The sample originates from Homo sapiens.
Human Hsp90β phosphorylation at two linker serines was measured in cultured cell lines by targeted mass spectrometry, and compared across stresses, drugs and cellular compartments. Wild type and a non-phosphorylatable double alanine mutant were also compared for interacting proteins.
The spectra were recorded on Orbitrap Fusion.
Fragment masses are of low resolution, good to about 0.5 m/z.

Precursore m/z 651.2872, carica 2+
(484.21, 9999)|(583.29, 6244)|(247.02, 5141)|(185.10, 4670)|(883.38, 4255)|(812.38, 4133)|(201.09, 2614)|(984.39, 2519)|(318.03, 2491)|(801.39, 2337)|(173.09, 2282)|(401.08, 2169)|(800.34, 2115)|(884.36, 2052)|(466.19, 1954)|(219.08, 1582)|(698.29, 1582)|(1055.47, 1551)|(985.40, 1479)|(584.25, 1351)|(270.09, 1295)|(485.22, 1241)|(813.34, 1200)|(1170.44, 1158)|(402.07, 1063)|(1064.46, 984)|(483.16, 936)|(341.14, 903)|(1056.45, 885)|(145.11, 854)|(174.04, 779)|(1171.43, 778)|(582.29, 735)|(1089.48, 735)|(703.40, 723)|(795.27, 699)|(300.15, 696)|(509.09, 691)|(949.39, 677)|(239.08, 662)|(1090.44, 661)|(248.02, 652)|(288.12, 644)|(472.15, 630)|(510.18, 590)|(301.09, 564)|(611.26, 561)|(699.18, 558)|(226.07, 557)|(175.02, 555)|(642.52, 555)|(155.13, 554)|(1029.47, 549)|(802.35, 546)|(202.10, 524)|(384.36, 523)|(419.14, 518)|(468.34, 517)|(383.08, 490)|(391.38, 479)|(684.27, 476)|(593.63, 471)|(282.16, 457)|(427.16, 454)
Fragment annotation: 185.10 = y1; 484.21 = y4; 583.29 = y5; 698.29 = y6; 812.38 = y7; 883.38 = y8; 984.39 = y9; 1055.47 = y10; 1170.44 = y11; 247.02 = b2; 318.03 = b3; 419.14 = b4; 282.16 = y2-H2O; 466.19 = y4-H2O; 795.27 = y7-NH3; 401.08 = b4-H2O; 472.15 = b5-H2O; 800.34 = b8-H2O; 219.08 = a2; 1089.48 = a11; 485.22 = y4 isotope; 584.25 = y5 isotope; 699.18 = y6 isotope; 813.34 = y7 isotope; 884.36 = y8 isotope; 1056.45 = y10 isotope; 1171.43 = y11 isotope
Peptide candidates:
#1 MDATANDVPSDR(+10), probability 99%
Mods: a heavy SILAC label on R12
Formula: C44[13C]6H82N12[15N]4O22S
Precursor mass error: +0.4 ppm
Share of listed intensity explained: 67%
Neutral mass: 1300.560 Da
Stretches of unproven order: P9-D11